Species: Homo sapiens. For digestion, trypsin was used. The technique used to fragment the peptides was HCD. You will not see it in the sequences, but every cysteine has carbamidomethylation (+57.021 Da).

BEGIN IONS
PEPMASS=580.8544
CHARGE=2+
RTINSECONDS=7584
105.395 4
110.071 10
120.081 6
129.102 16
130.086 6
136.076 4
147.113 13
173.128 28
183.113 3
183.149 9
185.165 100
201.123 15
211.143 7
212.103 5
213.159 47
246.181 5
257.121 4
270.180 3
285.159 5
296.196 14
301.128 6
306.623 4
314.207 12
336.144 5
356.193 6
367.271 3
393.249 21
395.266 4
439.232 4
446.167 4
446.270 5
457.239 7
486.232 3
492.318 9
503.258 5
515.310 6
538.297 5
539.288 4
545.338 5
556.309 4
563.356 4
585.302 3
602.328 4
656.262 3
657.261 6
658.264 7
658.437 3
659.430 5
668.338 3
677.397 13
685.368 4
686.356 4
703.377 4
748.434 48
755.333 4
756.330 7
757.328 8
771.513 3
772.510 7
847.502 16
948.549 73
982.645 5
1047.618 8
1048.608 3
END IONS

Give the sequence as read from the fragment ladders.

The 2+ precursor ion, m/z 580.8544, has neutral mass 1159.694 Da.

y series (read from the C-terminus; start 19.018, water plus a proton):
y1 147.113: +128.095 = K
y2 246.181: +99.068 = V
y3 393.249: +147.068 = F
y4 492.318: +99.069 = V
y5 563.356: +71.038 = A
y6 677.397: +114.041 = N
y7 748.434: +71.037 = A
y8 847.502: +99.068 = V
y9 948.549: +101.047 = T
y10 1047.618: +99.069 = V
Gap between the last y ion and the whole peptide (MH+): 113.08 = L/I

b ladder, read from the N-terminal end, beginning with a proton (1.007):
b2 213.159: +212.152 = a gap that may be L/I + V (this step gives no order)
b3 314.207: +101.048 = T

The sequence assigned to this spectrum is IVTVANAVFVK, and its computed mass is 1159.696 Da. The ladders do not distinguish L from I.

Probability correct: 99%
What each peak is:
  120.081 imm. F
  129.102 y1-H2O+
  130.086 y1-NH3+
  147.113 y1+
  173.128 int(VT-CO)
  183.113 int(VT-H2O)
  185.165 a2+
  201.123 int(VT)
  213.159 b2+
  246.181 y2+
  296.196 b3-H2O+
  314.207 b3+
  356.193 int(VANA)
  393.249 y3+
  395.266 b4-H2O+
  492.318 y4+
  515.310 y10-H2O++
  563.356 y5+
  677.397 y6+
  748.434 y7+
  847.502 y8+
  948.549 y9+
  1047.618 y10+